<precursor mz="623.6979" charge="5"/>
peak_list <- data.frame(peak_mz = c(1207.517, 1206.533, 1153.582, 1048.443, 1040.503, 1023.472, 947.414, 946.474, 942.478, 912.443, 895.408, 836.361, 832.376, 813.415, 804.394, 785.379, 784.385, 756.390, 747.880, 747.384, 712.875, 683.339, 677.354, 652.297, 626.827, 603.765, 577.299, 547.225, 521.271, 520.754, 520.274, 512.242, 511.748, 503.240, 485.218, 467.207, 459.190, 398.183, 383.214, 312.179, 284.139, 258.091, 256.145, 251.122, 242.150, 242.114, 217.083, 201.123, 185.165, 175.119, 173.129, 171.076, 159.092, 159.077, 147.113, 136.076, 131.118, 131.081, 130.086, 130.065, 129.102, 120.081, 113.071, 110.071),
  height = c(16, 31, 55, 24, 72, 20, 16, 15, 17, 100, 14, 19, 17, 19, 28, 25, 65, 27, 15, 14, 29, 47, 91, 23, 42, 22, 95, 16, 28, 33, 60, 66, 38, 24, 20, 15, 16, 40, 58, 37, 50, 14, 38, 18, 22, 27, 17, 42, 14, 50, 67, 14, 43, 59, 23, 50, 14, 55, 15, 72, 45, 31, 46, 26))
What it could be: {"ASTDTM[+15.9949]GRPC[+57.0215]LPWNSATVLQQTYHAHR": "high, 99%"}
Elemental formula: C132H204N42O42S2 | Calculated mass: 3113.4560 Da | Mass error: -0.9 ppm | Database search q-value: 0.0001 | Taxon: Homo sapiens | Measured neutral mass: 3113.453 Da | Residues the ladder does not order: A1-S2, T3-R8
Peak identities: 110.07: imm H | 131.08: a2 | 136.08: imm Y | 159.08: b2 | 159.09: imm W | 173.13: int. TV-CO | 175.12: y1 | 201.12: int. TV | 217.08: int. TD | 242.11: b3-H2O | 242.15: int. LQ | 256.15: int. PW-CO | 258.09: int. PC[+57.0215] | 284.14: int. PW | 312.18: y2 | 383.21: y3 | 398.18: int. PWN | 467.21: b9^2 | 485.22: int. PWNS | 511.75: y8-H2O^2 | 512.24: y8-NH3^2 | 520.27: y4 | 520.75: y8^2 | 547.23: b10^2 | 577.30: y9^2 | 603.77: b11^2 | 626.83: y10^2 | 652.30: b12^2 | 677.35: y11^2 | 683.34: y5 | 712.88: y12^2 | 747.38: y13-H2O^2 | 747.88: y13-NH3^2 | 756.39: y13^2 | 784.39: y6 | 813.42: y14^2 | 836.36: b8 | 895.41: y7-NH3 | 912.44: y7 | 946.47: y16-NH3^2 | 1023.47: y8-NH3 | 1040.50: y8 | 1153.58: y9 | 1206.53: b11

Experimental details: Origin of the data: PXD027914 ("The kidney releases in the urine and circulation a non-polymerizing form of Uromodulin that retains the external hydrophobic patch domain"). The sample is from Homo sapiens. Sample details: material: urine; method: Orbitrap Exploris 480, FAIMS 3 compensation voltages, 180 min gradient. Peptides were generated by digestion with trypsin. MS/MS fragmentation: HCD.